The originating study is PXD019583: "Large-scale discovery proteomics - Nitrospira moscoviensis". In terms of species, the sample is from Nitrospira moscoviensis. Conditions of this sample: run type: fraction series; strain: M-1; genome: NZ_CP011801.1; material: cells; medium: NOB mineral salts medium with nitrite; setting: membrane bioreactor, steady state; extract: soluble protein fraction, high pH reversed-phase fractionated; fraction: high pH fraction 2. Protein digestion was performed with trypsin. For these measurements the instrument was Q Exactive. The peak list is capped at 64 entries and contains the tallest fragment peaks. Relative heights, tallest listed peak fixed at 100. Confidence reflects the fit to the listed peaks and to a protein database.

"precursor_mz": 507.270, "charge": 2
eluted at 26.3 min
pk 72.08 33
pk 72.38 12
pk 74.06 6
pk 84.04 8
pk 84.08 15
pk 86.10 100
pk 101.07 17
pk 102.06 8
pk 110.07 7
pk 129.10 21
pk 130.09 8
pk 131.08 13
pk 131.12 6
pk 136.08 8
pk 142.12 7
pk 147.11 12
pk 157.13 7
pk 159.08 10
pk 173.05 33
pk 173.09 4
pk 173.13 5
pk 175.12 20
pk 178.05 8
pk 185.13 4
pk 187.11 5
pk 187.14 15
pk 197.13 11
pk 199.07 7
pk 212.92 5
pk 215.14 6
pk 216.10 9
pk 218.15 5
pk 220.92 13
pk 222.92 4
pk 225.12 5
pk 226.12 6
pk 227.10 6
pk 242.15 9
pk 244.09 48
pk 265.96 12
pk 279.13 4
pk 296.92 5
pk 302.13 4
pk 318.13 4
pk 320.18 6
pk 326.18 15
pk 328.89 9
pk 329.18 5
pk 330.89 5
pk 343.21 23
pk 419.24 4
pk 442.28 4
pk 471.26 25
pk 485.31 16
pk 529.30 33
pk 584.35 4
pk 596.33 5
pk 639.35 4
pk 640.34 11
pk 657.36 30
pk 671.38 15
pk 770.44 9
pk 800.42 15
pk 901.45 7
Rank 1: DGALQSVPAR 99%
Mods: none; Formula: C42H72N14O15; Theoretical neutral mass: 1012.5302 Da; Cleavages seen: 7 of 9; From protein: Calcium-transporting ATPase (yloB, A0A0K2GI47); Position in protein: 132-141; Taxon: Nitrospira moscoviensis; Measured neutral mass: 1012.525 Da
Annotated peaks:
m/z 72.08: imm(V)
m/z 84.04: imm(Q-NH3)
m/z 86.10: imm(L/I)
m/z 101.07: imm(Q)
m/z 157.13: int(AL-CO)
m/z 173.05: b2
m/z 175.12: y1
m/z 185.13: int(AL)
m/z 187.11: int(SV)
m/z 197.13: int(VP)
m/z 216.10: a3
m/z 242.15: int(LQ)
m/z 244.09: b3
m/z 320.18: y6-H2O^2
m/z 326.18: y3-NH3
m/z 329.18: int(LQS)
m/z 343.21: y3
m/z 442.28: y4
m/z 529.30: y5
m/z 639.35: y6-H2O
m/z 640.34: y6-NH3
m/z 657.36: y6
m/z 770.44: y7